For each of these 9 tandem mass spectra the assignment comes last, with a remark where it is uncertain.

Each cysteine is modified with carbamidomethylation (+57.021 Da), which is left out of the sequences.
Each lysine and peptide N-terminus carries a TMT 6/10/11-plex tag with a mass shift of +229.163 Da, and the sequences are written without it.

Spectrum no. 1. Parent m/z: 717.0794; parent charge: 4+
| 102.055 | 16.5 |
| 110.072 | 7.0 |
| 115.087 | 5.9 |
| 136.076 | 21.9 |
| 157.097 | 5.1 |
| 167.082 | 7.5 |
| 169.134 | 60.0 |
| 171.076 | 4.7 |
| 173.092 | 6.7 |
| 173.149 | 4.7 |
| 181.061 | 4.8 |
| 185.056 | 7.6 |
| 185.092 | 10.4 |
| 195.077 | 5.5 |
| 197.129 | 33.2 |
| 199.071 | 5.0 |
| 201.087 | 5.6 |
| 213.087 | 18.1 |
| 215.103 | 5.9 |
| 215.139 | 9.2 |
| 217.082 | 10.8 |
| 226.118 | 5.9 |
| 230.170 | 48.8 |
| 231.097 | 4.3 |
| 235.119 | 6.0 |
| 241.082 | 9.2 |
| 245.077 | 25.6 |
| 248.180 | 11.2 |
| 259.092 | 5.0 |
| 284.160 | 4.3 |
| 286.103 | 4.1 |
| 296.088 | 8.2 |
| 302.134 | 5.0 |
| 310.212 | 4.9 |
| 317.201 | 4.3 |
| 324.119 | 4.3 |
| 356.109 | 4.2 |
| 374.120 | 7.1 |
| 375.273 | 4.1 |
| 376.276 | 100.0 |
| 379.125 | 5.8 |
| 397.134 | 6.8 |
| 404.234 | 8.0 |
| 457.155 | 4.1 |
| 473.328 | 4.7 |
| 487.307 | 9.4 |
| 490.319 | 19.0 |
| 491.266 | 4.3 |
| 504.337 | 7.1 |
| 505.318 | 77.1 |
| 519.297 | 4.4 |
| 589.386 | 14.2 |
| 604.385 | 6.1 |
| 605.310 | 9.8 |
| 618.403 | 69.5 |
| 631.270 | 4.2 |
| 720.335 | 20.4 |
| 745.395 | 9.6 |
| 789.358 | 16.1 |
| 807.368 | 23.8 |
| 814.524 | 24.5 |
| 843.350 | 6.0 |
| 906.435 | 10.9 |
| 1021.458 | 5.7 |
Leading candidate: none found

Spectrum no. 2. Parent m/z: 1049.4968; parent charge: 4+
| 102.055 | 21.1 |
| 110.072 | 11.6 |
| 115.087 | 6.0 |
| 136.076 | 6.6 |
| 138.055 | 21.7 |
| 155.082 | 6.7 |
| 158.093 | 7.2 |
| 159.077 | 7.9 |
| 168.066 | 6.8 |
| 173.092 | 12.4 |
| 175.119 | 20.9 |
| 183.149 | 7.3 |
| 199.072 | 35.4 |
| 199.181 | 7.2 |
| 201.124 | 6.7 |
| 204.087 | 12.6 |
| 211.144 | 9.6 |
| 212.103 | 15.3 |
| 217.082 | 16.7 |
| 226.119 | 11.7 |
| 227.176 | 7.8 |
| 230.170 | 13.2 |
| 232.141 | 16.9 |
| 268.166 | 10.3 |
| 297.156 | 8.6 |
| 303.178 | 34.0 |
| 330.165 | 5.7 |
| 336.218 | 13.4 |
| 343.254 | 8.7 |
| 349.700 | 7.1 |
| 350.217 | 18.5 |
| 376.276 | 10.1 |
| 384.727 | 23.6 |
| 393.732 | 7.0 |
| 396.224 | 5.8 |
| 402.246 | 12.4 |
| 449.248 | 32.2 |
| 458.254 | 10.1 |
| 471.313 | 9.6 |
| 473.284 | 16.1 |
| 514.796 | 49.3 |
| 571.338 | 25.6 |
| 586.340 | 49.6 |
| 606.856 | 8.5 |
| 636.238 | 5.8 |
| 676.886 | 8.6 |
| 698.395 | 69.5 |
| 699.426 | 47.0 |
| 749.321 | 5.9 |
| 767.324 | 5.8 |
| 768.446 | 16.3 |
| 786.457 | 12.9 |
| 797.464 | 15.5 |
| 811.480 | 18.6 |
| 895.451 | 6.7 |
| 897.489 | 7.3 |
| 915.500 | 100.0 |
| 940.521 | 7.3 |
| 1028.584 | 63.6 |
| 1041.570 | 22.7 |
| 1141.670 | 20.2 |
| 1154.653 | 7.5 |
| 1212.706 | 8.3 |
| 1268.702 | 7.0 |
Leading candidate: no confident match

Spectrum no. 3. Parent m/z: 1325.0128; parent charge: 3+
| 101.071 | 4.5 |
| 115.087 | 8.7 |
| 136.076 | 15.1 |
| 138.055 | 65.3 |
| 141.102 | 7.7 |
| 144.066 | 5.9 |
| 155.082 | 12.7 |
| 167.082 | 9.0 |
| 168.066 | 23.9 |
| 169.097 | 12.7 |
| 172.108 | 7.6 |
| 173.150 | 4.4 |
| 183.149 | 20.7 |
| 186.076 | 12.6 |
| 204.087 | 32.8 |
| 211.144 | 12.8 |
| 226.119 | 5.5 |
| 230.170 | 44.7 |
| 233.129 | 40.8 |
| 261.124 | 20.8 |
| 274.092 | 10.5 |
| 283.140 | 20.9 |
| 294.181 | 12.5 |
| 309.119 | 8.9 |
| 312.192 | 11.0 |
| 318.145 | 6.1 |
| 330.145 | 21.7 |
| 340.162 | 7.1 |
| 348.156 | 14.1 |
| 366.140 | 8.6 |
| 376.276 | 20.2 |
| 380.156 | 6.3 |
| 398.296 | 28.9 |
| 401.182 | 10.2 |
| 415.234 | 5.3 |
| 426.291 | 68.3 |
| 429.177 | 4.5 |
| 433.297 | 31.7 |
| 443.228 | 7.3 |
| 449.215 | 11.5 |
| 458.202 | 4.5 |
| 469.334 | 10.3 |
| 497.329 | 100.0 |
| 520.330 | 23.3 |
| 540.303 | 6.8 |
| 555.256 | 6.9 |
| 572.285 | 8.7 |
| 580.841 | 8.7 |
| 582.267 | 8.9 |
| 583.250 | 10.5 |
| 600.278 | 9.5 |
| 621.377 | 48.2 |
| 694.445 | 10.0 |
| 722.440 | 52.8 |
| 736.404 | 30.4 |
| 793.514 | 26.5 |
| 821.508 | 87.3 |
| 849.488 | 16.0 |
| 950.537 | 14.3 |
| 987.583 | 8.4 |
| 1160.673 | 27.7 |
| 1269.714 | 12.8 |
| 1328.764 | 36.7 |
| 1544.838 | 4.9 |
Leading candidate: unidentified

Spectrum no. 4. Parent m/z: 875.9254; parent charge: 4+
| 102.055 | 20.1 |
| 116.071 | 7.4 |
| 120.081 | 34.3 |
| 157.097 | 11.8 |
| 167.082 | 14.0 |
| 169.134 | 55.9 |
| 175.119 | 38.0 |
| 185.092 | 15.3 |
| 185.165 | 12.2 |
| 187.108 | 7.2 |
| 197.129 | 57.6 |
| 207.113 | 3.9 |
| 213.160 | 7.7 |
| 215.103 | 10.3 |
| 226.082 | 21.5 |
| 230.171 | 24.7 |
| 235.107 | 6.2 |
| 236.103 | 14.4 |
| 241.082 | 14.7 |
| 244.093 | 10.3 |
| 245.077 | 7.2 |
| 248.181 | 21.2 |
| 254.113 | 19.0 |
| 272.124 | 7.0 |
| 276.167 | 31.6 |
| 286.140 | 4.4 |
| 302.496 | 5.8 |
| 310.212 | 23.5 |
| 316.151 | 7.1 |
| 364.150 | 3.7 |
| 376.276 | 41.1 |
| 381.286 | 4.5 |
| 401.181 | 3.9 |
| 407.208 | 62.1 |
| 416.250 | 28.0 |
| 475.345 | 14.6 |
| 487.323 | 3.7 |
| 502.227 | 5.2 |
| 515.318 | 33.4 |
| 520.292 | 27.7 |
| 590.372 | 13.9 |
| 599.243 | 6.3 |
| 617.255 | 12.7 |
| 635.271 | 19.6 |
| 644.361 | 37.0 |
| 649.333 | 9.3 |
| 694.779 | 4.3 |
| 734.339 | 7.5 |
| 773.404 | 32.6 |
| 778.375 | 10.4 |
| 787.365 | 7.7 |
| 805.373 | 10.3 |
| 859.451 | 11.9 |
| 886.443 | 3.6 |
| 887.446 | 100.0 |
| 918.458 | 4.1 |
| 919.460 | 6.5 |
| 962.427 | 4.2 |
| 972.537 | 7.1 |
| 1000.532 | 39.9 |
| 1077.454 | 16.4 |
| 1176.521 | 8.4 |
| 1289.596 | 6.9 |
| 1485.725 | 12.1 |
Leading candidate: none found

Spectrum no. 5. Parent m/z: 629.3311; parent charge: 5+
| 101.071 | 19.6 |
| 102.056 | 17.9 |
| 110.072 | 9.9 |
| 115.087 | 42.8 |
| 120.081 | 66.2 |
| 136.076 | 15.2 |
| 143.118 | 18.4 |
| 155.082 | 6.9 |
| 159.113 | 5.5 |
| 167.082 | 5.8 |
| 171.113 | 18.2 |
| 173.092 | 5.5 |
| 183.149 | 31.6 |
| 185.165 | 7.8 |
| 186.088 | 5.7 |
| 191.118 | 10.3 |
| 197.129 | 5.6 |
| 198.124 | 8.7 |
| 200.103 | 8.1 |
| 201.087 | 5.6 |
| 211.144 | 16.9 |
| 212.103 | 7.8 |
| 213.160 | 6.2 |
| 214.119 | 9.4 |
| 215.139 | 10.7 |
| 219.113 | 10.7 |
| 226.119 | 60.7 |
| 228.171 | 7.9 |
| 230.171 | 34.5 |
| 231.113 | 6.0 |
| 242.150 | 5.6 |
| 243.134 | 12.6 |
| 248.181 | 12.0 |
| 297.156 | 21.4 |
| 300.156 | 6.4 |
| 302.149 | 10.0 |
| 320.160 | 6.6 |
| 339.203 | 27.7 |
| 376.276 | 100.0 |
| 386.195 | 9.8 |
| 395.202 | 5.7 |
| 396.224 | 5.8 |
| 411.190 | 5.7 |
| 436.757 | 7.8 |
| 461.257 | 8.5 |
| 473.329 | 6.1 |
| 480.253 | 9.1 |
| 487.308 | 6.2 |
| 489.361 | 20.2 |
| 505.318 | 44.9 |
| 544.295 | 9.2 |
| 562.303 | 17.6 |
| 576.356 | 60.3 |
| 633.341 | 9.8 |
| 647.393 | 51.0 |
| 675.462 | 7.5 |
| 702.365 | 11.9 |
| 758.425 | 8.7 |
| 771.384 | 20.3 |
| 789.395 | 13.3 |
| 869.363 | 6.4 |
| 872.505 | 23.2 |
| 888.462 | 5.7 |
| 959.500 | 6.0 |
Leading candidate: none found

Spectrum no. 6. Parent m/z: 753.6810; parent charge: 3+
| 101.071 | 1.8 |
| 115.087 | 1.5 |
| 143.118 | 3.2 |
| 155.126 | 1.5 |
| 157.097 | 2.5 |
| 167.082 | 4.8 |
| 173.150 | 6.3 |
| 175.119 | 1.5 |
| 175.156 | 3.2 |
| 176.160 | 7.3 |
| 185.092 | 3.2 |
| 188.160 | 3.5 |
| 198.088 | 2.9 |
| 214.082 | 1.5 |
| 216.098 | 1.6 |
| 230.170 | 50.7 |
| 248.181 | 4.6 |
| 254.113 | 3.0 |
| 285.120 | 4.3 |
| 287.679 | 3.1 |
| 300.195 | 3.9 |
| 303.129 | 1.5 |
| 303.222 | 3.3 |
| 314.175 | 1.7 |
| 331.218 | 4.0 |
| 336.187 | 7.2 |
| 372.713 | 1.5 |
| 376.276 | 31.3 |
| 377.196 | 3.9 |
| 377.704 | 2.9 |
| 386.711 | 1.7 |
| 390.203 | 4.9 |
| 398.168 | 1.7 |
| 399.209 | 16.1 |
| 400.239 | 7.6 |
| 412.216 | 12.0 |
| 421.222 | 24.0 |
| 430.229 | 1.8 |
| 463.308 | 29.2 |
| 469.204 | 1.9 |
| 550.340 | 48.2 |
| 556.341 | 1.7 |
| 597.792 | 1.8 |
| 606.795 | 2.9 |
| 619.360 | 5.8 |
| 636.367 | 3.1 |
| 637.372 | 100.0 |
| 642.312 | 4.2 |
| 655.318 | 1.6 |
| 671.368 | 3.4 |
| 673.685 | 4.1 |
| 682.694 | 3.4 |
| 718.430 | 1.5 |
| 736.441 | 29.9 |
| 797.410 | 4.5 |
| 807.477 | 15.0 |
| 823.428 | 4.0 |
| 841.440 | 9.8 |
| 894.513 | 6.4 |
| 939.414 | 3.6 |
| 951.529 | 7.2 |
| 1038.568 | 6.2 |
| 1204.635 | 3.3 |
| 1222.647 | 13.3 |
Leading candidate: TS(+79.97)RDTS(+79.97)PSSGSAVSSSK
Chance of being right: 50%
Other possibilities: TS(+79.97)RDTSPS(+79.97)SGSAVSSSK, probability 30%; T(+79.97)SRDTS(+79.97)PSSGSAVSSSK, probability 5%
Matched peaks (best match):
| 101.071 | 1.8 | (none)
| 115.087 | 1.5 | (none)
| 143.118 | 3.2 | (none)
| 155.126 | 1.5 | (none)
| 157.097 | 2.5 | (int(PS-28))
| 167.082 | 4.8 | (int(PS-18))
| 173.150 | 6.3 | (none)
| 175.119 | 1.5 | (none)
| 175.156 | 3.2 | (none)
| 176.160 | 7.3 | (none)
| 185.092 | 3.2 | (int(PS))
| 188.160 | 3.5 | (none)
| 198.088 | 2.9 | (int(GSA-18))
| 214.082 | 1.5 | (none)
| 216.098 | 1.6 | (int(GSA))
| 230.170 | 50.7 | (tag ion)
| 248.181 | 4.6 | (none)
| 254.113 | 3.0 | (none)
| 285.120 | 4.3 | (none)
| 287.679 | 3.1 | (none)
| 300.195 | 3.9 | (none)
| 303.129 | 1.5 | (int(SGSA))
| 303.222 | 3.3 | (a1)
| 314.175 | 1.7 | (none)
| 331.218 | 4.0 | (b1)
| 336.187 | 7.2 | (b4-98^2)
| 372.713 | 1.5 | (none)
| 376.276 | 31.3 | (y1)
| 377.196 | 3.9 | (none)
| 377.704 | 2.9 | (none)
| 386.711 | 1.7 | (b5-98^2)
| 390.203 | 4.9 | (none)
| 398.168 | 1.7 | (none)
| 399.209 | 16.1 | (none)
| 400.239 | 7.6 | (b2-98)
| 412.216 | 12.0 | (none)
| 421.222 | 24.0 | (none)
| 430.229 | 1.8 | (none)
| 463.308 | 29.2 | (y2)
| 469.204 | 1.9 | (none)
| 550.340 | 48.2 | (y3)
| 556.341 | 1.7 | (b3-98)
| 597.792 | 1.8 | (none)
| 606.795 | 2.9 | (none)
| 619.360 | 5.8 | (y4-18)
| 636.367 | 3.1 | (none)
| 637.372 | 100.0 | (y4)
| 642.312 | 4.2 | (none)
| 655.318 | 1.6 | (none)
| 671.368 | 3.4 | (b4-98)
| 673.685 | 4.1 | (none)
| 682.694 | 3.4 | (none)
| 718.430 | 1.5 | (y5-18)
| 736.441 | 29.9 | (y5)
| 797.410 | 4.5 | (none)
| 807.477 | 15.0 | (y6)
| 823.428 | 4.0 | (none)
| 841.440 | 9.8 | (none)
| 894.513 | 6.4 | (y7)
| 939.414 | 3.6 | (b6-98)
| 951.529 | 7.2 | (y8)
| 1038.568 | 6.2 | (y9)
| 1204.635 | 3.3 | (y11-18)
| 1222.647 | 13.3 | (y11)

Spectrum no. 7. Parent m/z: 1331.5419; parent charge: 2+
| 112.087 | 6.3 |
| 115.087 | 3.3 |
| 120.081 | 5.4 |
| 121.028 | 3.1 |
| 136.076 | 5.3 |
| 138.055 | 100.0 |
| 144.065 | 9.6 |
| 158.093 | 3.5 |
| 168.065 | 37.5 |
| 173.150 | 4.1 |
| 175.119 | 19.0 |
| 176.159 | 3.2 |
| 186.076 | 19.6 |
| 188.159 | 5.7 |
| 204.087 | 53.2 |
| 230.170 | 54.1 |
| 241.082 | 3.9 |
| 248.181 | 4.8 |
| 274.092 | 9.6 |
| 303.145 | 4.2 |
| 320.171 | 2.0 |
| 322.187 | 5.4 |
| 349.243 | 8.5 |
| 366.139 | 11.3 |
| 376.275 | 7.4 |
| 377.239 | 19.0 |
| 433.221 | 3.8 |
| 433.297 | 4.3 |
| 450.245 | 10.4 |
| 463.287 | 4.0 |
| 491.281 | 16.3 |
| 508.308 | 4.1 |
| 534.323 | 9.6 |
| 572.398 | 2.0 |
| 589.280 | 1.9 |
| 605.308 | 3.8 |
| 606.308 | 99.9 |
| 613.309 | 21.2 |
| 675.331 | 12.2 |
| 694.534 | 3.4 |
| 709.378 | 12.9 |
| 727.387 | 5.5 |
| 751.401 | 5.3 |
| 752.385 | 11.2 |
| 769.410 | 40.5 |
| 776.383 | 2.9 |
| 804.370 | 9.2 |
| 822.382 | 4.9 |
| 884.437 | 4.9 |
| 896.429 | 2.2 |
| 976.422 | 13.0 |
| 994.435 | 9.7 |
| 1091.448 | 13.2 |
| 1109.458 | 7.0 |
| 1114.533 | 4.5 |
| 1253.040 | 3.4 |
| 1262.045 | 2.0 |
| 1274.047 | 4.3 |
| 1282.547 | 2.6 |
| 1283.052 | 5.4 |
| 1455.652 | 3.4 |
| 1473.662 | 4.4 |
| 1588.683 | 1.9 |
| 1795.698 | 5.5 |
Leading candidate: FNDSEGDDT(+79.97)EETEDYRQFR
Chance of being right: 80%
Other possibilities: FNDSEGDDTEET(+79.97)EDYRQFR, probability 10%; FNDS(+79.97)EGDDTEETEDYRQFR, probability 10%
Matched peaks (best match):
| 112.087 | 6.3 | (R-17 immonium)
| 115.087 | 3.3 | (none)
| 120.081 | 5.4 | (F immonium)
| 121.028 | 3.1 | (none)
| 136.076 | 5.3 | (Y immonium)
| 138.055 | 100.0 | (none)
| 144.065 | 9.6 | (none)
| 158.093 | 3.5 | (y1-17)
| 168.065 | 37.5 | (none)
| 173.150 | 4.1 | (none)
| 175.119 | 19.0 | (y1)
| 176.159 | 3.2 | (none)
| 186.076 | 19.6 | (none)
| 188.159 | 5.7 | (none)
| 204.087 | 53.2 | (none)
| 230.170 | 54.1 | (tag ion)
| 241.082 | 3.9 | (none)
| 248.181 | 4.8 | (none)
| 274.092 | 9.6 | (none)
| 303.145 | 4.2 | (none)
| 320.171 | 2.0 | (int(YR))
| 322.187 | 5.4 | (y2)
| 349.243 | 8.5 | (a1)
| 366.139 | 11.3 | (none)
| 376.275 | 7.4 | (none)
| 377.239 | 19.0 | (b1)
| 433.221 | 3.8 | (y3-17)
| 433.297 | 4.3 | (none)
| 450.245 | 10.4 | (y3)
| 463.287 | 4.0 | (a2)
| 491.281 | 16.3 | (b2)
| 508.308 | 4.1 | (none)
| 534.323 | 9.6 | (none)
| 572.398 | 2.0 | (none)
| 589.280 | 1.9 | (b3-17)
| 605.308 | 3.8 | (none)
| 606.308 | 99.9 | (b3)
| 613.309 | 21.2 | (none)
| 675.331 | 12.2 | (b4-18)
| 694.534 | 3.4 | (none)
| 709.378 | 12.9 | (none)
| 727.387 | 5.5 | (none)
| 751.401 | 5.3 | (none)
| 752.385 | 11.2 | (y5-17)
| 769.410 | 40.5 | (y5)
| 776.383 | 2.9 | (none)
| 804.370 | 9.2 | (b5-18)
| 822.382 | 4.9 | (b5)
| 884.437 | 4.9 | (y6)
| 896.429 | 2.2 | (none)
| 976.422 | 13.0 | (b7-18)
| 994.435 | 9.7 | (b7)
| 1091.448 | 13.2 | (b8-18)
| 1109.458 | 7.0 | (b8)
| 1114.533 | 4.5 | (y8)
| 1253.040 | 3.4 | (none)
| 1262.045 | 2.0 | (none)
| 1274.047 | 4.3 | (none)
| 1282.547 | 2.6 | (precursor-98^2)
| 1283.052 | 5.4 | (precursor-98^2 13C)
| 1455.652 | 3.4 | (y11-98)
| 1473.662 | 4.4 | (none)
| 1588.683 | 1.9 | (none)
| 1795.698 | 5.5 | (b14-98)

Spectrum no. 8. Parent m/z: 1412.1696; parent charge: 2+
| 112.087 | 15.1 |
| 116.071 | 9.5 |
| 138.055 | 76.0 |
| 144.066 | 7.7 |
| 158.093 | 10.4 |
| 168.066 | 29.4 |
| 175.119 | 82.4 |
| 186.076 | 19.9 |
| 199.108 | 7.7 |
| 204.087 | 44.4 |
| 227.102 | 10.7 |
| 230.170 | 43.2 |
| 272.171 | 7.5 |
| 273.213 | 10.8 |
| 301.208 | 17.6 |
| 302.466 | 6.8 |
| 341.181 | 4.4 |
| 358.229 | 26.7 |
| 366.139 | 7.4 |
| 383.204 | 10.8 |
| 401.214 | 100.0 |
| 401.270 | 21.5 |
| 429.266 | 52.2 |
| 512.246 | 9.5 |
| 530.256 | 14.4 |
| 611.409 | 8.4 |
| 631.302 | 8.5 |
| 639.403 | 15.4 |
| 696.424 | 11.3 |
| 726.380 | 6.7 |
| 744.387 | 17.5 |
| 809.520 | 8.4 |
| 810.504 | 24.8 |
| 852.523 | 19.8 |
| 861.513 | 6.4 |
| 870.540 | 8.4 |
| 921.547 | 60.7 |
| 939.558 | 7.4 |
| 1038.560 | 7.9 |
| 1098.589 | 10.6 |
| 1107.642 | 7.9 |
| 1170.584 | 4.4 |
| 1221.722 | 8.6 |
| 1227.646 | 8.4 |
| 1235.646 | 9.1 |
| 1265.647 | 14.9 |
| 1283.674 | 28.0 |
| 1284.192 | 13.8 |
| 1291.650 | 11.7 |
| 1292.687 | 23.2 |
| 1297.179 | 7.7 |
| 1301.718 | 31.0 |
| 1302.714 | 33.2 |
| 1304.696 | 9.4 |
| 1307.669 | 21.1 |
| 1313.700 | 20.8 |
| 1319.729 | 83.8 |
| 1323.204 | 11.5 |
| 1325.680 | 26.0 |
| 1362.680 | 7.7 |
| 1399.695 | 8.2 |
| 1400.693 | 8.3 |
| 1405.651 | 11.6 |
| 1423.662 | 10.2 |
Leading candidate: unidentified

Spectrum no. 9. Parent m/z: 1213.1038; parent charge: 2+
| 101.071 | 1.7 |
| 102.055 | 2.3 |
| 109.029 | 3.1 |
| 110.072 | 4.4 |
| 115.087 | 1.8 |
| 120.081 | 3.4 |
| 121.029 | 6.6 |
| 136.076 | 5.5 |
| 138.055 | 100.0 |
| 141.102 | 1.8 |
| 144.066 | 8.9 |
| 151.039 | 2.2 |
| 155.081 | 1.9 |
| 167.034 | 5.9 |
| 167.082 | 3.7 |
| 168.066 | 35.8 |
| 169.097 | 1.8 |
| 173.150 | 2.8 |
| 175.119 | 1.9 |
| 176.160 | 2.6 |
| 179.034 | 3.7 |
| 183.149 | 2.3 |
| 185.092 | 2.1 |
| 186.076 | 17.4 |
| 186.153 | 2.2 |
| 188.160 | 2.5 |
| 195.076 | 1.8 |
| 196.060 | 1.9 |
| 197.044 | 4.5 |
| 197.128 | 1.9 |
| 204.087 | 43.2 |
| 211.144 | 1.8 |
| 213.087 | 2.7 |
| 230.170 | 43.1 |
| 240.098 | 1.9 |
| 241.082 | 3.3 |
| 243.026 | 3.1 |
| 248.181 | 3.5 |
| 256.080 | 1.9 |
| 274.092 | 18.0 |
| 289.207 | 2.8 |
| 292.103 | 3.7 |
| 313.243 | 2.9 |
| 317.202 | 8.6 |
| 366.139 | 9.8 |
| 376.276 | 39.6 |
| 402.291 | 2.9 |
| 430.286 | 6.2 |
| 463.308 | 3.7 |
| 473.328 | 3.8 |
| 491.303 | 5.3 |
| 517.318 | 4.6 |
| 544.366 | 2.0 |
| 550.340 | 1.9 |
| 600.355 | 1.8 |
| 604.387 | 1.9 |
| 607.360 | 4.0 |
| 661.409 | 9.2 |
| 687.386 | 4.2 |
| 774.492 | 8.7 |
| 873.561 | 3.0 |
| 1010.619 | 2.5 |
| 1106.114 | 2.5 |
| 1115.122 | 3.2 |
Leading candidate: no peptide assigned

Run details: Origin (species): Homo sapiens. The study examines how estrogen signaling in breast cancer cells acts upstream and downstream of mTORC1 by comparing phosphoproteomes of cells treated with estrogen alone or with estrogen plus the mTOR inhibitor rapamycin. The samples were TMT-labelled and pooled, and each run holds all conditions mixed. Acquisition was done on Q Exactive.